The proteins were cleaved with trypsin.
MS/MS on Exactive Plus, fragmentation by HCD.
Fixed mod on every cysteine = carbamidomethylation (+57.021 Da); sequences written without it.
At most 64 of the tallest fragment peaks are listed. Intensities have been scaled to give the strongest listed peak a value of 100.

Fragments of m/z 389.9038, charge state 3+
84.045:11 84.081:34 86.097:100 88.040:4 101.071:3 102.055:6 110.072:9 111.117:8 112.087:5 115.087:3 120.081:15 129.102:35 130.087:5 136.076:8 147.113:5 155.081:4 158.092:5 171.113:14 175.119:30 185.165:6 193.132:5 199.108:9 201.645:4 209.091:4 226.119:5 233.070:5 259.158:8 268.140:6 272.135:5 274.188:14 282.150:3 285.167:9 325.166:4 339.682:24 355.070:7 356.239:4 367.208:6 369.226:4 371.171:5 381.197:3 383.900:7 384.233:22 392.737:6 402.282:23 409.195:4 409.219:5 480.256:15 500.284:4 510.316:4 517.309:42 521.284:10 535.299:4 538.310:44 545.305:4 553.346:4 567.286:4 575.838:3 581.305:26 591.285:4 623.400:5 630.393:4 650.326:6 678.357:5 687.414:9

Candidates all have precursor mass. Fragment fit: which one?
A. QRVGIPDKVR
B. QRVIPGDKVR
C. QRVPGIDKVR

Option C: QRVPGIDKVR.

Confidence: 0.99
Peaks accounted for: {"84.045": "immonium Q-NH3", "84.081": "immonium K-NH3", "86.097": "immonium L/I", "88.040": "immonium D", "101.071": "a1", "112.087": "immonium R-NH3", "155.081": "int PG", "158.092": "y1-NH3", "171.113": "int GI", "175.119": "y1", "193.132": "y3-NH3++", "201.645": "y3++", "259.158": "y4++", "268.140": "b2-NH3", "274.188": "y2", "285.167": "b2", "356.239": "a3", "367.208": "b3-NH3", "383.900": "precursor-H2O+++", "384.233": "b3", "392.737": "y7++", "402.282": "y3", "500.284": "y4-NH3", "510.316": "a5", "517.309": "y4", "521.284": "b5-NH3", "538.310": "b5", "630.393": "y5", "687.414": "y6"}